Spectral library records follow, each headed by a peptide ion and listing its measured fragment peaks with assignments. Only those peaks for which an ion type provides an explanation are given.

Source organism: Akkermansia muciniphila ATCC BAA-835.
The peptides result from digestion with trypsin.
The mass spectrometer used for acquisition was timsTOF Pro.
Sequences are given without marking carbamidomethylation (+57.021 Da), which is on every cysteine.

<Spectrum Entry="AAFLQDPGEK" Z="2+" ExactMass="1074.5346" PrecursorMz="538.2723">
<mz_array>219.113 233.165 244.092 258.144 261.159 276.154 284.124 290.150 332.196 333.177 357.176 375.240 389.217 403.234 412.219 430.228 460.254 503.293 504.243 527.241 529.263 531.291 545.253 646.315 673.312 786.395 916.442 933.465 1004.501 1075.541</mz_array>
<intensity_array>19 57 17 18 45 11 45 179 16 52 50 50 32 69 30 1000 10 10 46 19 20 16 335 42 992 840 46 596 65 51</intensity_array>
<assignment>"AF internal" "FL-CO internal" "QD internal" "y2-H2O" "FL internal" "y2" "PGE internal" "b3" "AFL internal" "y3" "LQD internal" "a4" "FLQ internal" "b4" "y4-H2O" "y4" "AFLQ internal" "a5" "FLQD internal" "y5-H2O" "precursor-H2O++" "b5" "y5" "b6" "y6" "y7" "y8-NH3" "y8" "y9" "precursor"</assignment>
</Spectrum>
Confidence: firm, 99%

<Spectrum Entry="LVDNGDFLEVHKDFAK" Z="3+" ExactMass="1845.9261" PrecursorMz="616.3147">
<mz_array>213.159 230.075 320.125 328.185 365.218 402.124 480.244 608.341 674.842 694.348 745.397 844.466 867.427 973.508 1086.590 1233.658 1349.688 1405.710 1502.729 1519.746 1634.775 1715.826 1733.845 1846.929</mz_array>
<intensity_array>20 25 17 40 34 31 22 67 41 15 109 37 178 64 63 115 45 153 28 219 1000 82 278 177</intensity_array>
<assignment>"b2" "DN internal" "GDF internal" "b3" "y3" "DNGD internal" "y4" "y5" "y11++" "y12-H2O++" "y6" "y7" "y15++" "y8" "y9" "y10" "b12-H2O" "y12" "y13-NH3" "y13" "y14" "y15-H2O" "y15" "precursor"</assignment>
</Spectrum>
Confidence: firm, 99%

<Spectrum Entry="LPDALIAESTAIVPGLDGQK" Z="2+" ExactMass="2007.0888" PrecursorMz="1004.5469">
<mz_array>332.192 369.214 397.210 510.291 581.325 595.381 617.326 623.377 694.413 714.375 813.445 823.459 926.524 2008.093</mz_array>
<intensity_array>32 24 15 45 18 25 13 42 34 165 90 12 19 1000</intensity_array>
<assignment>"y3" "a4" "b4" "b5" "PDALIA internal" "a6" "y6" "b6" "b7" "y7" "y8" "b8" "y9" "precursor"</assignment>
</Spectrum>
Confidence: firm, 99%

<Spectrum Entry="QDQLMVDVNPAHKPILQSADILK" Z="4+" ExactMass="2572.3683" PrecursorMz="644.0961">
<mz_array>244.095 355.121 372.153 373.280 467.228 468.214 485.234 510.970 549.332 598.265 616.275 646.374 681.904 697.056 697.333 734.743 765.953 774.434 812.356 830.365 872.502 887.519 921.503 1097.648 1433.850 1644.932 1859.036 1958.091 2089.146 2312.269</mz_array>
<intensity_array>136 351 168 106 104 122 115 186 106 222 163 475 179 438 255 107 558 291 186 612 230 167 104 109 280 590 685 1000 956 243</intensity_array>
<assignment>"b2" "b3-NH3" "b3" "y3" "b4-H2O" "b4-NH3" "b4" "y14+++" "y10++" "b5-H2O" "b5" "y6" "y12++" "y19+++" "b6-H2O" "y20+++" "y14++" "y7" "b7-H2O" "b7" "y16++" "y8" "y17-NH3++" "y10" "y13" "y15" "y17" "y18" "y19" "y21-H2O"</assignment>
</Spectrum>
Confidence: firm, 99%